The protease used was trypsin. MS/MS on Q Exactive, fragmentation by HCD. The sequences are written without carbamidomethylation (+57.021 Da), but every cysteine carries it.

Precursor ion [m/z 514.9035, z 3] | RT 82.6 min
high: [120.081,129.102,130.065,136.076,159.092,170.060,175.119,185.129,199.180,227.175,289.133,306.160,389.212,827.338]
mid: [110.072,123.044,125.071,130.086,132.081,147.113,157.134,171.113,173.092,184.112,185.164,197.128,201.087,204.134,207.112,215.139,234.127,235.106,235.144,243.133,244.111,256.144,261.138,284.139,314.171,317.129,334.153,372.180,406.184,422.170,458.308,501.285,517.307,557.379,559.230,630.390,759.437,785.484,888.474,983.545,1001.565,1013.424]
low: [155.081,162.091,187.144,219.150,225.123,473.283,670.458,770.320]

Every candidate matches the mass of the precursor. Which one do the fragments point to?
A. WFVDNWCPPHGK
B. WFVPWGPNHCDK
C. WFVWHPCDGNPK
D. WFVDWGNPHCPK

B

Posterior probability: 99%
Explained peaks: 110.072 = imm(H); 120.081 = imm(F); 129.102 = y1-18; 130.086 = y1-17; 147.113 = y1; 159.092 = imm(W); 306.160 = a2; 334.153 = b2; 406.184 = internal-GPNH; 422.170 = y3; 559.230 = y4; 770.320 = y6; 827.338 = y7; 1013.424 = y8
Likely interfering peptide: IQDIVGILR, charge 2, m/z 513.82; its peaks: 175.119 = y1; 458.308 = y4; 557.379 = y5; 670.458 = y6; 785.484 = y7